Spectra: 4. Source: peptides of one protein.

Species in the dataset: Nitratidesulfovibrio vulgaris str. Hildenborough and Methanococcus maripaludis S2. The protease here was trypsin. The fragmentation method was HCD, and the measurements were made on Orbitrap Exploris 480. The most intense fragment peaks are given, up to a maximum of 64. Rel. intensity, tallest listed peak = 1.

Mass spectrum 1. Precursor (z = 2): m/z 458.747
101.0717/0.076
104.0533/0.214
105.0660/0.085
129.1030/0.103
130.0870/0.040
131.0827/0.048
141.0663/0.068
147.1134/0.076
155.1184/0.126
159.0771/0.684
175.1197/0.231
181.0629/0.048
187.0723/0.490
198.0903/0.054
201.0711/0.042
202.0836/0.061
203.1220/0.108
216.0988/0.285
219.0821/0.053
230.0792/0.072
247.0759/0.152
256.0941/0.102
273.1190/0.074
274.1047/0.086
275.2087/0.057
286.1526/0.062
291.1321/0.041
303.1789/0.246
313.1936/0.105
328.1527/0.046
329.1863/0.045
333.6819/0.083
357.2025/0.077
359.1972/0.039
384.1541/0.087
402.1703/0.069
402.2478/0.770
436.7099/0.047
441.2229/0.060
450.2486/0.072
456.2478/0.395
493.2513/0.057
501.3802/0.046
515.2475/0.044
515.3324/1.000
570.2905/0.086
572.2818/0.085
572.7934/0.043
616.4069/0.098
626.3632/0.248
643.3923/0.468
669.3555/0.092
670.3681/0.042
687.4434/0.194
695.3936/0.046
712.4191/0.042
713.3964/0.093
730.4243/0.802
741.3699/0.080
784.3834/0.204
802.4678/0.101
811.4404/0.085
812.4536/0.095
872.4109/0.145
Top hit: DASQIVQR, 0.99
Fragment annotation:
101.0717/0.076 imm Q
104.0533/0.214 n/a
105.0660/0.085 n/a
129.1030/0.103 n/a
130.0870/0.040 n/a
131.0827/0.048 n/a
141.0663/0.068 n/a
147.1134/0.076 n/a
155.1184/0.126 n/a
159.0771/0.684 a2
175.1197/0.231 y1
181.0629/0.048 n/a
187.0723/0.490 b2
198.0903/0.054 int. SQ-H2O
201.0711/0.042 n/a
202.0836/0.061 n/a
203.1220/0.108 n/a
216.0988/0.285 int. SQ
219.0821/0.053 n/a
230.0792/0.072 n/a
247.0759/0.152 n/a
256.0941/0.102 b3-H2O
273.1190/0.074 n/a
274.1047/0.086 b3
275.2087/0.057 n/a
286.1526/0.062 y2-NH3
291.1321/0.041 n/a
303.1789/0.246 y2
313.1936/0.105 n/a
328.1527/0.046 n/a
329.1863/0.045 int. SQI
333.6819/0.083 n/a
357.2025/0.077 y6-NH3++
359.1972/0.039 n/a
384.1541/0.087 b4-H2O
402.1703/0.069 n/a
402.2478/0.770 y3
436.7099/0.047 n/a
441.2229/0.060 n/a
450.2486/0.072 n/a
456.2478/0.395 n/a
493.2513/0.057 n/a
501.3802/0.046 n/a
515.2475/0.044 b5
515.3324/1.000 y4
570.2905/0.086 n/a
572.2818/0.085 n/a
572.7934/0.043 n/a
616.4069/0.098 n/a
626.3632/0.248 y5-NH3
643.3923/0.468 y5
669.3555/0.092 n/a
670.3681/0.042 n/a
687.4434/0.194 n/a
695.3936/0.046 n/a
712.4191/0.042 y6-H2O
713.3964/0.093 y6-NH3
730.4243/0.802 y6
741.3699/0.080 n/a
784.3834/0.204 n/a
802.4678/0.101 n/a
811.4404/0.085 n/a
812.4536/0.095 n/a
872.4109/0.145 n/a
Looks chimeric with: MDVNPPDK, charge 2, m/z 458.22; its peaks: 147.1134: y1 | 247.0759: b2 | 359.1972: y3 | 456.2478: y4 | 570.2905: y5 | 669.3555: y6 | 784.3834: y7

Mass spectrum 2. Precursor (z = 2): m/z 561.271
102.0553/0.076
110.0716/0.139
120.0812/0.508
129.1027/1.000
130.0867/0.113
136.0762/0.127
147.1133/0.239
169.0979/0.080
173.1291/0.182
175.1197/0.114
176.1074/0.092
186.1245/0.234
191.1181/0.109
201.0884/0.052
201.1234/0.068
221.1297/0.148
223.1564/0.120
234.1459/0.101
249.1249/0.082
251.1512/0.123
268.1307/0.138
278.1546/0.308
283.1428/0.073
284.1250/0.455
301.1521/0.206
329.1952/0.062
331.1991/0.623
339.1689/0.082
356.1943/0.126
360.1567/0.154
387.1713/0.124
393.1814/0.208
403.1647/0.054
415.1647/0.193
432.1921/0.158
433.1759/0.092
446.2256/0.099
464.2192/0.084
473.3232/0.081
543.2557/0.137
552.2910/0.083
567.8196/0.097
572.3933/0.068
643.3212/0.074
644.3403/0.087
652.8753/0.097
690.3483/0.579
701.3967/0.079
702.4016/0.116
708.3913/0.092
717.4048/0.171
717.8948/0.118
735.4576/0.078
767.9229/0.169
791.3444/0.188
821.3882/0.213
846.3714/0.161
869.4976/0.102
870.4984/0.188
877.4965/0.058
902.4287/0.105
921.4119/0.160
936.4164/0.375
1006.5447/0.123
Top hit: GKDMPFDPSK, 0.99
Fragment annotation:
102.0553/0.076 n/a
110.0716/0.139 n/a
120.0812/0.508 imm F
129.1027/1.000 y1-H2O
130.0867/0.113 y1-NH3
136.0762/0.127 n/a
147.1133/0.239 y1
169.0979/0.080 b2-NH3
173.1291/0.182 n/a
175.1197/0.114 n/a
176.1074/0.092 n/a
186.1245/0.234 b2
191.1181/0.109 n/a
201.0884/0.052 n/a
201.1234/0.068 n/a
221.1297/0.148 n/a
223.1564/0.120 n/a
234.1459/0.101 y2
249.1249/0.082 n/a
251.1512/0.123 n/a
268.1307/0.138 n/a
278.1546/0.308 n/a
283.1428/0.073 b3-H2O
284.1250/0.455 b3-NH3
301.1521/0.206 b3
329.1952/0.062 n/a
331.1991/0.623 y3
339.1689/0.082 n/a
356.1943/0.126 n/a
360.1567/0.154 int. PFD
387.1713/0.124 b7-H2O++
393.1814/0.208 n/a
403.1647/0.054 n/a
415.1647/0.193 b4-NH3
432.1921/0.158 b4
433.1759/0.092 n/a
446.2256/0.099 y4
464.2192/0.084 n/a
473.3232/0.081 n/a
543.2557/0.137 n/a
552.2910/0.083 n/a
567.8196/0.097 n/a
572.3933/0.068 n/a
643.3212/0.074 n/a
644.3403/0.087 n/a
652.8753/0.097 n/a
690.3483/0.579 y6
701.3967/0.079 n/a
702.4016/0.116 n/a
708.3913/0.092 n/a
717.4048/0.171 n/a
717.8948/0.118 n/a
735.4576/0.078 n/a
767.9229/0.169 n/a
791.3444/0.188 b7
821.3882/0.213 y7
846.3714/0.161 n/a
869.4976/0.102 n/a
870.4984/0.188 n/a
877.4965/0.058 n/a
902.4287/0.105 n/a
921.4119/0.160 n/a
936.4164/0.375 y8
1006.5447/0.123 n/a

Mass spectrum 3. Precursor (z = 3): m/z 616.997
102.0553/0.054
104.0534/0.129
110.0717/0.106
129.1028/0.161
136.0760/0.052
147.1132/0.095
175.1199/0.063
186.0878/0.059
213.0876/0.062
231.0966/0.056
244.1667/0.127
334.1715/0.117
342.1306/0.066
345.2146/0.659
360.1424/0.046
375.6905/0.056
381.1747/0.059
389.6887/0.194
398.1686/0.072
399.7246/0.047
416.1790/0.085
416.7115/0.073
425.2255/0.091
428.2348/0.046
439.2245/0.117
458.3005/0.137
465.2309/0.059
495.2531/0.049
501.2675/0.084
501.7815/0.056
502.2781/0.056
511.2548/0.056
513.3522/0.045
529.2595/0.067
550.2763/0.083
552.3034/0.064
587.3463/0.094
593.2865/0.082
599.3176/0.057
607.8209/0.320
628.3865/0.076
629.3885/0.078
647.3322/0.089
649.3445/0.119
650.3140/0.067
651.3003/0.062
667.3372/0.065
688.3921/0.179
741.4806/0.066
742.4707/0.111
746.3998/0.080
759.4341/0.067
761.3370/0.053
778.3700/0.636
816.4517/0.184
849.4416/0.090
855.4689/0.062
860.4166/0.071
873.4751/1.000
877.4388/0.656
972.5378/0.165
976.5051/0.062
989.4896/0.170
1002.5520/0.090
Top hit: MPHVQGQVVGGATEIPTK, 0.99
Fragment annotation:
102.0553/0.054 imm E
104.0534/0.129 imm M
110.0717/0.106 imm H
129.1028/0.161 y1-H2O
136.0760/0.052 n/a
147.1132/0.095 y1
175.1199/0.063 n/a
186.0878/0.059 int. QG
213.0876/0.062 n/a
231.0966/0.056 n/a
244.1667/0.127 n/a
334.1715/0.117 n/a
342.1306/0.066 n/a
345.2146/0.659 y3
360.1424/0.046 n/a
375.6905/0.056 n/a
381.1747/0.059 b7-NH3++
389.6887/0.194 b7++
398.1686/0.072 n/a
399.7246/0.047 y8-H2O++
416.1790/0.085 n/a
416.7115/0.073 n/a
425.2255/0.091 n/a
428.2348/0.046 y9-H2O++
439.2245/0.117 b8++
458.3005/0.137 y4
465.2309/0.059 b4
495.2531/0.049 n/a
501.2675/0.084 n/a
501.7815/0.056 n/a
502.2781/0.056 n/a
511.2548/0.056 n/a
513.3522/0.045 n/a
529.2595/0.067 n/a
550.2763/0.083 n/a
552.3034/0.064 n/a
587.3463/0.094 y5
593.2865/0.082 b5
599.3176/0.057 n/a
607.8209/0.320 n/a
628.3865/0.076 n/a
629.3885/0.078 n/a
647.3322/0.089 int. PHVQGQ
649.3445/0.119 n/a
650.3140/0.067 b6
651.3003/0.062 n/a
667.3372/0.065 n/a
688.3921/0.179 y6
741.4806/0.066 n/a
742.4707/0.111 n/a
746.3998/0.080 n/a
759.4341/0.067 y7
761.3370/0.053 b7-NH3
778.3700/0.636 b7
816.4517/0.184 y8
849.4416/0.090 a8
855.4689/0.062 y9-H2O
860.4166/0.071 b8-NH3
873.4751/1.000 y9
877.4388/0.656 b8
972.5378/0.165 y10
976.5051/0.062 b9
989.4896/0.170 n/a
1002.5520/0.090 n/a

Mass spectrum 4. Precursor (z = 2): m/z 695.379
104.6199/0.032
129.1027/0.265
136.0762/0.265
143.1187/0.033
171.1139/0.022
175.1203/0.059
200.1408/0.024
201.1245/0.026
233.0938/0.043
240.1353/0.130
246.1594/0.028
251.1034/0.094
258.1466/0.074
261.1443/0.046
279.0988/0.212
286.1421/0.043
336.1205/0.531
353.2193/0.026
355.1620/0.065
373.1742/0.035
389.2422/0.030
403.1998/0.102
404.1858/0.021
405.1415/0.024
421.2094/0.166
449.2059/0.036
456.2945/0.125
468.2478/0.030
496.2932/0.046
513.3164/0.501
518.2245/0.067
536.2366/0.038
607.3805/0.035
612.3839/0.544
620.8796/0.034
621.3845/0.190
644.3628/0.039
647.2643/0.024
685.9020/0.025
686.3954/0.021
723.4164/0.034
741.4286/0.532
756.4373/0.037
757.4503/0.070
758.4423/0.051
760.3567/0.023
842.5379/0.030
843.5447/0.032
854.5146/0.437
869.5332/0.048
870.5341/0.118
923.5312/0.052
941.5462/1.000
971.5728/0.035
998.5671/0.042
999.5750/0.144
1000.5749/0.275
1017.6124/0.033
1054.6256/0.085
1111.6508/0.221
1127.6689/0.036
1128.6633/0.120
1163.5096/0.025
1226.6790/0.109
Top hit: YDGLSLEVGPLAR, 0.99
Fragment annotation:
104.6199/0.032 n/a
129.1027/0.265 n/a
136.0762/0.265 imm Y
143.1187/0.033 int. GL-CO
171.1139/0.022 int. GL
175.1203/0.059 y1
200.1408/0.024 n/a
201.1245/0.026 int. LS
233.0938/0.043 n/a
240.1353/0.130 int. GLS-H2O
246.1594/0.028 y2
251.1034/0.094 a2
258.1466/0.074 int. GLS
261.1443/0.046 n/a
279.0988/0.212 b2
286.1421/0.043 int. DGL
336.1205/0.531 b3
353.2193/0.026 n/a
355.1620/0.065 n/a
373.1742/0.035 int. DGLS
389.2422/0.030 n/a
403.1998/0.102 n/a
404.1858/0.021 n/a
405.1415/0.024 n/a
421.2094/0.166 a4
449.2059/0.036 b4
456.2945/0.125 y4
468.2478/0.030 n/a
496.2932/0.046 y5-NH3
513.3164/0.501 y5
518.2245/0.067 b5-H2O
536.2366/0.038 b5
607.3805/0.035 n/a
612.3839/0.544 y6
620.8796/0.034 n/a
621.3845/0.190 n/a
644.3628/0.039 n/a
647.2643/0.024 n/a
685.9020/0.025 n/a
686.3954/0.021 n/a
723.4164/0.034 y7-H2O
741.4286/0.532 y7
756.4373/0.037 n/a
757.4503/0.070 n/a
758.4423/0.051 n/a
760.3567/0.023 b7-H2O
842.5379/0.030 n/a
843.5447/0.032 n/a
854.5146/0.437 y8
869.5332/0.048 n/a
870.5341/0.118 n/a
923.5312/0.052 y9-H2O
941.5462/1.000 y9
971.5728/0.035 n/a
998.5671/0.042 n/a
999.5750/0.144 n/a
1000.5749/0.275 n/a
1017.6124/0.033 n/a
1054.6256/0.085 y10
1111.6508/0.221 y11
1127.6689/0.036 n/a
1128.6633/0.120 n/a
1163.5096/0.025 n/a
1226.6790/0.109 y12

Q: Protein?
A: Periplasmic [NiFe] hydrogenase large subunit (hysA, Q72AS3, Nitratidesulfovibrio vulgaris).

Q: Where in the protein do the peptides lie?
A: DASQIVQR (66-73), MPHVQGQVVGGATEIPTK (183-200), GKDMPFDPSK (270-279), YDGLSLEVGPLAR (321-333).

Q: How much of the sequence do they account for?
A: The coverage comes to 49 of 510 residues, or 10%.